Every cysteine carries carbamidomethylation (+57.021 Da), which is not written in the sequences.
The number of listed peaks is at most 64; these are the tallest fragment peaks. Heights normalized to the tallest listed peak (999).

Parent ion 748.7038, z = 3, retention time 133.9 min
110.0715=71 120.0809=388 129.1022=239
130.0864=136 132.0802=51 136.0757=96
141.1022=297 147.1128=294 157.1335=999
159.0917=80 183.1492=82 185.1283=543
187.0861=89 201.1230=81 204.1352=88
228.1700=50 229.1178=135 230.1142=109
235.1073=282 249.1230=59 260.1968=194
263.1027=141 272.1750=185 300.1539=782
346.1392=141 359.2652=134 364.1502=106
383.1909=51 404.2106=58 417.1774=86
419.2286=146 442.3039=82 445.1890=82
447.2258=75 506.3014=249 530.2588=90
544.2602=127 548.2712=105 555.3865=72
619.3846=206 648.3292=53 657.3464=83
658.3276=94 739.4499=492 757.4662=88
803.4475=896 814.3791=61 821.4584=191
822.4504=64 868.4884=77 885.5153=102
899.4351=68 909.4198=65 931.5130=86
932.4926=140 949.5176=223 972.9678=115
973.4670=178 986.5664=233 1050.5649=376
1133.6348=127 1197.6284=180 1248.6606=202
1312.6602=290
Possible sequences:
  LWFGLSVDEKEFNQFAEGK (fairly confident)
Molecular formula: C105H150N24O31
Monoisotopic mass: 2243.0899 Da
Precursor error: -0.1 ppm
Explained intensity: 24%
Cleavages seen: 7 of 18
Protein: Dysferlin (Dysf, Q9ESD7)
Annotation: {"120.0809": "imm. F", "129.1022": "y1-H2O", "130.0864": "y1-NH3", "147.1128": "y1", "159.0917": "imm. W", "204.1352": "y2", "272.1750": "a2", "404.2106": "y4", "803.4475": "b7", "814.3791": "y14^2", "899.4351": "y16^2", "972.9678": "y17^2", "973.4670": "y17^2+i"}

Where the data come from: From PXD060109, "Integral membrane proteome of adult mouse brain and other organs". Species of origin: Mus musculus. Experimental condition: genotype: wild type; material: skeletal muscle; extract: integral membrane fraction (carbonate-extracted); time: adult. Cleavage enzyme: trypsin.